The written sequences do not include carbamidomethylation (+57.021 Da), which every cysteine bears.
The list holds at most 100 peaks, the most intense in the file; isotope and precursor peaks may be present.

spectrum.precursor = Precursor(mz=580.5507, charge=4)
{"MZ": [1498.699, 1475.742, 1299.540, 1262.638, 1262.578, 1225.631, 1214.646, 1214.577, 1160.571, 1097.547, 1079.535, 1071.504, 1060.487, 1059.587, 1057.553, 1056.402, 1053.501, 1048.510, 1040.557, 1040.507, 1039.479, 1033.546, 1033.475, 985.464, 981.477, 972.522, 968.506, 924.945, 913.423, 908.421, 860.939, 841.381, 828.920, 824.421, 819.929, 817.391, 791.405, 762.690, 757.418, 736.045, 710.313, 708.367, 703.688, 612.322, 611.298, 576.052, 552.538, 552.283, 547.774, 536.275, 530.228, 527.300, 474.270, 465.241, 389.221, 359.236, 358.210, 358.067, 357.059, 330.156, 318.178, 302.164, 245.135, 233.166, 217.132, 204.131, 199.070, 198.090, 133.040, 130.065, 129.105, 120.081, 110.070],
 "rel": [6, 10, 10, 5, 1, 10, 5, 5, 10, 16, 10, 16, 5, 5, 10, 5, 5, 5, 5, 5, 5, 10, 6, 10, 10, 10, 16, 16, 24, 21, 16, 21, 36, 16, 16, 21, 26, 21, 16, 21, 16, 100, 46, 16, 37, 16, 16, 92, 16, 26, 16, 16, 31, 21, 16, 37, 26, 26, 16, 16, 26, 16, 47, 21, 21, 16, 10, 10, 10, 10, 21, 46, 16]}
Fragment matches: [(359.236, "y3"), (474.270, "y4"), (708.367, "y6"), (968.506, "y8"), (1097.547, "y9"), (1225.631, "y10"), (1475.742, "y12"), (817.391, "y14 2+"), (924.945, "y16 2+"), (981.477, "y17 2+"), (703.688, "y18 3+"), (736.045, "y19 3+"), (358.210, "b3"), (1079.535, "y9-H2O"), (576.052, "prec-H2O 4+"), (110.070, "imm H"), (120.081, "imm F")]
Top hit: IPFLQSGTSYKELM[+15.9949]PHDLAR
Confidence: confident, 99%
Modified residues: oxidation on M14 | Precursor error: +0.3 ppm | Bonds covered: 12 of 19 | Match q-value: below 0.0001

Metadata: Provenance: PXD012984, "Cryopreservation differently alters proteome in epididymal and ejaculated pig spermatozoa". Origin (species): Sus scrofa domesticus. The sample: material: spermatozoa. The proteins underwent trypsin digestion. Instrument = TripleTOF 5600.